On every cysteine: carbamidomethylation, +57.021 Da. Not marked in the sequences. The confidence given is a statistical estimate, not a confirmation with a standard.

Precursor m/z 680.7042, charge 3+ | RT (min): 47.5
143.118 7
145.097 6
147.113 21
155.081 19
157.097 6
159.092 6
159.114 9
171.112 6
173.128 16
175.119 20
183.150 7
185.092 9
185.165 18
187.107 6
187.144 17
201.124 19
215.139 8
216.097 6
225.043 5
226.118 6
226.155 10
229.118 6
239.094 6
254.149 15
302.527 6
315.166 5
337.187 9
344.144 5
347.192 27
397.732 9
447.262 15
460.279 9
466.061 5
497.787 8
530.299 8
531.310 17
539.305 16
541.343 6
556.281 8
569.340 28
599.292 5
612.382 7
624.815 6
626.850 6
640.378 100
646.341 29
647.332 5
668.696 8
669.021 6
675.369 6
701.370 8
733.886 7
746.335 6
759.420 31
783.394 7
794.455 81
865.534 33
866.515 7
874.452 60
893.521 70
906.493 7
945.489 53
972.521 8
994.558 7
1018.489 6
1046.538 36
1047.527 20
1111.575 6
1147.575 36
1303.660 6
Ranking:
* LREAVAPGVTTADLDALAEK, 99%
Precursor mass error: +0.4 ppm
Share of listed intensity explained: 70%
Bonds covered: 14 of 19
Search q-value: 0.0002
Taxon: Frankia alni
Measured neutral mass: 2039.091 Da
Residues the ladder does not order: L1-V5, A18-E19
Annotation: {"b6": 640.378, "b8": 794.455, "b9": 893.521, "y8": 874.452, "y9": 945.489, "y10": 1046.538, "y11": 1147.575, "y7": 759.420, "y6": 646.341, "b5": 569.340, "y3": 347.192, "y1": 147.113, "internal-PG": 155.081, "internal-VT": 201.124, "y5": 531.310, "b11-18(2+)": 539.305, "internal-VT-28": 173.128, "b9(2+)": 447.262, "internal-PGV": 254.149, "b8(2+)": 397.732, "y4": 460.279, "b10(2+)": 497.787, "internal-AV-28": 143.118, "a6": 612.382, "b10": 994.558, "internal-AV": 171.112, "y13": 1303.660, "a5": 541.343, "internal-DL": 229.118, "internal-APG": 226.118, "internal-GV": 157.097, "internal-DLD": 344.144}

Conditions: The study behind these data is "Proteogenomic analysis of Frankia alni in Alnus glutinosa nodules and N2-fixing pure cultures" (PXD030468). The specimen is from Frankia alni. Conditions of this sample: strain: ACN14a. Digestion: trypsin. For these measurements the instrument was Q Exactive HF.